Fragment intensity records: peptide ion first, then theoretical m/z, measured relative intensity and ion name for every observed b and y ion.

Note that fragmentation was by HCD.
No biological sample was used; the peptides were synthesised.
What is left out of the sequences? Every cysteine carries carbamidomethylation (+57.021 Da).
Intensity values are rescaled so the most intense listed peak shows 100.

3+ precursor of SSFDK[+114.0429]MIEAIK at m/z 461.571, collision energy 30
147.1128 71 y1
175.0713 56 b2
260.1969 34 y2
331.2340 39 y3
437.1667 12 b4
460.2766 100 y4
531.2866 25 y8^2+
573.3607 79 y5
604.8208 15 y9^2+
679.3046 15 b5
704.4011 54 y6
810.3451 26 b6
946.5390 22 y7
1061.5659 15 y8

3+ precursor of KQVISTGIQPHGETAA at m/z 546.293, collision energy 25
161.0921 14 y2
262.1397 1 y3
341.6614 2 y7^2+
356.2292 3 b3
357.7109 2 b7^2+
405.6907 2 y8^2+
414.2529 5 b8^2+
462.2327 2 y9^2+
469.3133 6 b4
478.2822 2 b9^2+
556.3453 2 b5
584.7833 1 y12^2+
585.2627 2 y6
595.3380 3 b11^2+
623.8488 2 b12^2+
657.3930 3 b6
682.3155 23 y7
688.3701 18 b13^2+
714.4145 29 b7
738.8939 76 b14^2+
774.4125 100 b15^2+
810.3741 9 y8
827.4985 11 b8
955.5571 4 b9

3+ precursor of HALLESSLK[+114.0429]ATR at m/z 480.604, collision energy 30
175.1190 13 y1
209.1033 28 b2
276.1666 22 y2
282.6606 4 b5^2+
295.1745 16 y4^2+
322.1874 21 b3
326.1767 2 b6^2+
347.2037 76 y3
351.7165 22 y5^2+
395.2325 8 y6^2+
435.2714 39 b4
438.7485 6 y7^2+
503.2698 3 y8^2+
547.3036 3 b9^2+
564.3140 39 b5
589.3416 100 y4
616.3539 2 y10^2+
651.3461 16 b6
738.3781 23 b7
789.4577 17 y6
851.4622 9 b8
876.4897 16 y7
1005.5323 5 y8
1118.6165 2 y9

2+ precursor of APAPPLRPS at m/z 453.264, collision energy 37
169.0972 61 b2
203.1026 3 y2
240.1343 10 b3
285.1739 25 y5^2+
333.7003 76 y6^2+
359.2037 4 y3
417.7452 1 y8^2+
472.2878 8 y4
569.3406 100 y5
666.3933 96 y6
737.4304 56 y7
834.4832 7 y8

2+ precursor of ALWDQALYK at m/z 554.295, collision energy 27
147.1128 6 y1
185.1284 22 b2
310.1761 13 y2
371.2078 3 b3
423.2602 5 y3
462.2347 34 y7^2+
486.2347 2 b4
494.2973 6 y4
518.7767 7 y8^2+
614.2933 5 b5
622.3559 11 y5
685.3304 3 b6
737.3828 40 y6
798.4145 3 b7
923.4622 100 y7
1036.5463 2 y8

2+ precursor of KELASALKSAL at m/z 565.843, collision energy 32
132.1019 29 y1
203.1390 26 y2
258.1448 34 b2
290.1711 18 y3
371.2289 39 b3
418.2660 68 y4
421.2607 5 b8^2+
442.2660 37 b4
464.7767 50 b9^2+
500.2953 61 b10^2+
529.2980 16 b5
531.3501 29 y5
600.3351 39 b6
602.3872 21 y6
689.4192 47 y7
713.4192 100 b7
760.4564 50 y8
841.5142 37 b8
873.5404 61 y9
928.5462 11 b9
999.5833 5 b10
1002.5830 39 y10

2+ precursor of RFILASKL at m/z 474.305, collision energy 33
132.1019 10 y1
260.1969 24 y2
304.1768 4 b2
347.2289 9 y3
408.7581 5 b7^2+
417.2609 20 b3
418.2660 31 y4
530.3449 46 b4
531.3501 13 y5
601.3820 90 b5
688.4141 100 b6
816.5090 16 b7

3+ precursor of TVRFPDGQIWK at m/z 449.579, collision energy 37
147.1128 59 y1
179.1159 4 b3^2+
201.1234 15 b2
252.6501 3 b4^2+
301.1765 3 b5^2+
333.1921 100 y2
357.2245 82 b3
446.2762 22 y3
504.2929 47 b4
573.8063 13 y9^2+
623.3406 6 y10^2+
631.3562 24 y5
716.3726 25 b6
746.3832 12 y6
773.3940 16 b7
843.4359 6 y7
901.4526 15 b8

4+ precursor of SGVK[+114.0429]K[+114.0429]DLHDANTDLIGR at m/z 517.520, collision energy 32
145.0608 3 b2
173.1159 4 y3^2+
175.1190 15 y1
229.6579 4 y4^2+
232.1404 70 y2
244.1292 4 b3
345.2245 100 y3
458.3085 74 y4
465.2321 1 b11^3+
486.2671 12 b4
498.9147 2 b12^3+
547.2911 4 b8^2+
573.3355 24 y5
604.8046 7 b9^2+
640.3231 18 b10^2+
674.3832 4 y6
697.3445 27 b11^2+
728.4050 9 b5
747.8684 6 b12^2+
805.3819 29 b13^2+
843.4319 4 b6
861.9239 3 b14^2+
956.5160 3 b7
1093.5748 3 b8
1208.6018 2 b9
1279.6389 1 b10

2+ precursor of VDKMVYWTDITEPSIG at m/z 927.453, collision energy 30
189.1234 19 y2
276.1554 10 y3
343.1976 6 b3
373.2082 100 y4
474.2381 14 b4
502.2508 6 y5
573.3065 20 b5
603.2985 2 y6
676.8314 2 b11^2+
736.3698 15 b6
922.4492 11 b7
1023.4968 5 b8
1138.5238 8 b9
1251.6078 7 b10
1352.6555 5 b11
1481.6981 9 b12

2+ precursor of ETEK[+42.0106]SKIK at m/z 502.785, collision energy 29
147.1128 100 y1
231.0975 10 b2
260.1969 12 y2
438.2635 41 y7^2+
475.3239 64 y4
645.4294 40 y5
774.4720 41 y6
858.4567 16 b7

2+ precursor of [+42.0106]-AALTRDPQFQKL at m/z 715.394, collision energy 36
132.1019 1 y1
185.0921 20 b2
260.1969 51 y2
298.1761 16 b3
384.2060 2 b7^2+
388.2554 5 y3
399.2238 9 b4
448.2352 1 b8^2+
521.7695 2 b9^2+
535.3239 8 y4
555.3250 17 b5
566.8091 1 y9^2+
663.3824 1 y5
670.3519 100 b6
760.4352 16 y6
767.4046 5 b7
875.4622 2 y7
895.4632 74 b8
1031.5632 3 y8
1042.5316 39 b9
1132.6110 8 y9
1170.5902 42 b10
1245.6949 2 y10
1316.7321 1 y11

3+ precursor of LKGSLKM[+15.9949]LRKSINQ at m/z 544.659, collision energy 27
147.0764 15 y1
242.1863 14 b2
261.1194 3 y2
567.3266 3 y9^2+
623.8687 3 y10^2+
629.8868 1 b11^2+
667.3846 4 y11^2+
686.4289 3 b12^2+
695.8954 100 y12^2+
743.4503 13 b13^2+
759.9429 9 y13^2+

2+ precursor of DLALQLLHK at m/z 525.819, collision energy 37
147.1128 12 y1
229.1183 100 b2
284.1717 66 y2
300.1554 45 b3
319.7029 2 y5^2+
376.2449 7 y6^2+
397.2558 20 y3
411.7634 7 y7^2+
413.2395 5 b4
468.3055 4 y8^2+
510.3398 21 y4
541.2980 2 b5
638.3984 25 y5
654.3821 3 b6
751.4825 35 y6
822.5196 46 y7